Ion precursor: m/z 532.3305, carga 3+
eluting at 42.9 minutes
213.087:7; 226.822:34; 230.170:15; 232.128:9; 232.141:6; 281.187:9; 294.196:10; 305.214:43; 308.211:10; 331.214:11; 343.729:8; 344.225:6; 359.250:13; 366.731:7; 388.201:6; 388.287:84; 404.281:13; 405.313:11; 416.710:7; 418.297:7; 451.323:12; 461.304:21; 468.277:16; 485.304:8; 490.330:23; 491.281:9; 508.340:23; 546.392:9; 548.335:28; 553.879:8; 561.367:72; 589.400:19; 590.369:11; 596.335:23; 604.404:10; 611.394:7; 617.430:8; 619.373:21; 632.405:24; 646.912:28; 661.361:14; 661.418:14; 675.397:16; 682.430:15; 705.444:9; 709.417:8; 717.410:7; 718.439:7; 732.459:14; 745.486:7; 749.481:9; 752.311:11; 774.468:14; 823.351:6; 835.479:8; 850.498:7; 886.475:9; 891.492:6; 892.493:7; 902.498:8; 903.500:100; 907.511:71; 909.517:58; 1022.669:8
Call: AGK(tmtpro)ALK(tmtpro)DAVN, probability 99%
Theoretical neutral mass: 1593.9699 Da
Backbone bonds with an ion: 6 of 9
Observed mass: 1593.970 Da
Stretches of unproven order: A1-K3, V9-N10
Peak assignments: 232.128 y2, 850.498 y5, 561.367 b3, 281.187 b3++, 632.405 b4, 745.486 b5, 589.400 b6++, 646.912 b7++, 682.430 b8++, 305.214 cleaved tag

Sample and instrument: Enzymatic digestion was performed using trypsin. Note that the instrument was Orbitrap Fusion Lumos.